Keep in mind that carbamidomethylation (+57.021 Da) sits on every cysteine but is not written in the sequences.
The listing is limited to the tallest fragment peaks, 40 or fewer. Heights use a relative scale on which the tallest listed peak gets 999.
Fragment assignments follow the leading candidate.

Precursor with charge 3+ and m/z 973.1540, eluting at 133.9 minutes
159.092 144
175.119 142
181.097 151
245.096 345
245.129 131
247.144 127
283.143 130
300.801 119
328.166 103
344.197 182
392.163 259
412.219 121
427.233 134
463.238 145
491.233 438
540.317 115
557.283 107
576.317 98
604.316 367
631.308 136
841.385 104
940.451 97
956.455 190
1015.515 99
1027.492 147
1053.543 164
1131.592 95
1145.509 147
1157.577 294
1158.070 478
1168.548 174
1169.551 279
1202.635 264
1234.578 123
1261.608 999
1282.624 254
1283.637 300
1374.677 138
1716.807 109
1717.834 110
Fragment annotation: imm W 159.092, b2-64 181.097, b2 245.096, int. PF 245.129, int. FV 247.144, b3-64 328.166, int. PFV 344.197, b3 392.163, int. PSIN 412.219, b4-64 427.233, a4 463.238, b4 491.233, b5-64 540.317, y4 557.283, a5 576.317, b5 604.316, y11(2+) 631.308, y8 956.455, b9 1015.515, y9 1027.492, y21(2+) 1157.577, y21(2+) M+1 1158.070, y11 1261.608, y12 1374.677
Peptide: M(+15.99)PFVIPSINWGGEVIPHAAAQEHSWK
P(correct): 0.90
Monoisotopic mass: 2916.4381 Da | Share of listed intensity explained: 68% | Bonds covered: 10 of 25 | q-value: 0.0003 | Precursor neutral mass: 2916.440 Da | Order not shown by the fragments: M1-P2, P6-N9, W10-V14, P16-H17, A19-E22, H23-K26

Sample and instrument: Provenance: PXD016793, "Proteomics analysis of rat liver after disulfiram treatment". Species: Rattus norvegicus. Proteins were proteolysed with trypsin. The instrument was Q Exactive, and the fragmentation method was HCD.